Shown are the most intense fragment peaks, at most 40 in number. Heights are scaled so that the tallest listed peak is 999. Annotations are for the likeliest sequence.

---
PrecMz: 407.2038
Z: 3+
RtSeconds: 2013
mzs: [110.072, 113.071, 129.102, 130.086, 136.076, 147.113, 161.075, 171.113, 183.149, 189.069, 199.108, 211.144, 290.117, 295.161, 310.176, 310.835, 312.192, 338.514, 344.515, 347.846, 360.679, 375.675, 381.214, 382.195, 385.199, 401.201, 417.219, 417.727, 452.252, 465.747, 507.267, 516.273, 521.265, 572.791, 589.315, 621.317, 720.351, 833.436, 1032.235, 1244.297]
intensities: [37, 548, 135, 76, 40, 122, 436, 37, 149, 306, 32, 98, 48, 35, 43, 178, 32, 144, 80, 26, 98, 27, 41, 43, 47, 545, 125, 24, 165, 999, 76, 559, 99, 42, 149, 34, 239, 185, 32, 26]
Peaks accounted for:
110.072	imm H
129.102	y1-H2O
130.086	y1-NH3
136.076	imm Y
147.113	y1
161.075	a2
171.113	int(TP-CO)
183.149	int(PL-CO)
189.069	b2
199.108	int(TP)
211.144	int(PL)
290.117	b3
295.161	y5^2
310.176	y2
310.835	y8^3
312.192	int(TPL)
344.515	y9^3
360.679	y6^2
375.675	b7-H2O^2
381.214	y3
382.195	int(LMH)
401.201	precursor-H2O^3
417.219	y7^2
452.252	y4
465.747	y8^2
507.267	y9-H2O^2
516.273	y9^2
572.791	y10-H2O^2
589.315	y5
621.317	int(PLMHAA)
720.351	y6
833.436	y7
Call: GMTPLMHAAYK
Match probability: 99%
Theoretical neutral mass: 1218.5889 Da
Error: +0.5 ppm
Cleavages seen: 9 of 10
Species: Homo sapiens

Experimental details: Sample species: Homo sapiens. Fragmentation was carried out by HCD.